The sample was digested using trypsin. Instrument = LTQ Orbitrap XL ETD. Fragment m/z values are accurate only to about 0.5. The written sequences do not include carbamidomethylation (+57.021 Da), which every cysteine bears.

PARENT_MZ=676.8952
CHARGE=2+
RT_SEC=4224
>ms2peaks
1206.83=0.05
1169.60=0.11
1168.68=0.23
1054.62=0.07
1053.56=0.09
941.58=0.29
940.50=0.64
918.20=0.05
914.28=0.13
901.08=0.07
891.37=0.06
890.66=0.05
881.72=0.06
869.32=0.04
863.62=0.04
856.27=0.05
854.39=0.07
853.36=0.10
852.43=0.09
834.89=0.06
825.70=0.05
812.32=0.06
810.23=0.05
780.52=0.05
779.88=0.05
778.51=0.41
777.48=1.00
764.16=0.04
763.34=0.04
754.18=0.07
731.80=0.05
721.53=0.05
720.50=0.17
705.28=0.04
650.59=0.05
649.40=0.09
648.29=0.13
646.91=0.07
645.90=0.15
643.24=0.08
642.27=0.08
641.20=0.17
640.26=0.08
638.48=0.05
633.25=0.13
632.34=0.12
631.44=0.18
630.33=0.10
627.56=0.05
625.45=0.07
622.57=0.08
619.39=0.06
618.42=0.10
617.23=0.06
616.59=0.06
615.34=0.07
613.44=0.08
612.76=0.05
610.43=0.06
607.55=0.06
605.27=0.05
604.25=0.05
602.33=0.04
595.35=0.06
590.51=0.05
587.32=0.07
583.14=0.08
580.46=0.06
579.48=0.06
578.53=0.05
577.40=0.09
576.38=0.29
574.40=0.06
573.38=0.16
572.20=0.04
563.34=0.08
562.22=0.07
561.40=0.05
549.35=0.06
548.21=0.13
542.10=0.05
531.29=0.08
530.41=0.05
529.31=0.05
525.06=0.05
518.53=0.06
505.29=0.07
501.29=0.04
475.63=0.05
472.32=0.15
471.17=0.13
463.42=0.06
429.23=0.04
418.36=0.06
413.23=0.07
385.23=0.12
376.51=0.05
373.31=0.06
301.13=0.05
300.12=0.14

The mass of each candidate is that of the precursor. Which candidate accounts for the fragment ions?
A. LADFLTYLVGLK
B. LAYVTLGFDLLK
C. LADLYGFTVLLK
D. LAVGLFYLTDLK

Option C.

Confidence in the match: secure, 99%
Identified fragments:
  777.48 y(7)
  940.50 y(8)
  778.51 y(7) isotope
  576.38 b(5)
  941.58 y(8) isotope
  1168.68 y(10)
  720.50 y(6)
  573.38 y(5)
  472.32 y(4)
  300.12 b(3)
  548.21 a(5)
  633.25 b(6)
  385.23 a(4)
  1169.60 y(10) isotope
  1053.56 y(9)
  577.40 b(5) isotope
  413.23 b(4)
  615.34 b(6)-H2O
  1054.62 y(9) isotope
  574.40 y(5) isotope
  373.31 y(3)
  721.53 y(6) isotope
  780.52 b(7)